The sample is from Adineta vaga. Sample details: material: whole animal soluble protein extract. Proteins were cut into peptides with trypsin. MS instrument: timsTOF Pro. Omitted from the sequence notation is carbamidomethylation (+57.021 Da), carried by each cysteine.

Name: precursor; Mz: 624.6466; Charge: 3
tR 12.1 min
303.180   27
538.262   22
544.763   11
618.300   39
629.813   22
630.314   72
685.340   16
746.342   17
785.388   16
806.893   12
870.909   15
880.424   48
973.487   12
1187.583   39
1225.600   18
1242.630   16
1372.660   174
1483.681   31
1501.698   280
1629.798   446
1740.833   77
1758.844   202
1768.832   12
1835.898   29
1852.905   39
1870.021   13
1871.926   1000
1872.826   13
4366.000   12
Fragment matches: {"y2": 303.180, "y9²⁺": 544.763, "y11²⁺": 629.813, "y6": 746.342, "b14²⁺": 785.388, "y14-NH3²⁺": 806.893, "y15-H2O²⁺": 870.909, "y8": 973.487, "y10": 1187.583, "y12": 1372.660, "y13-H2O": 1483.681, "y13": 1501.698, "y14": 1629.798, "y15-H2O": 1740.833, "y15": 1758.844, "precursor": 1871.926}
Rank 1: LEKENAVDRADQAEQR - secure, 99%
Formula: C75H126N26O30 | Calculated mass: 1870.9133 Da | Precursor error: +2.5 ppm | Matched intensity: 87% | Bonds covered: 10 of 15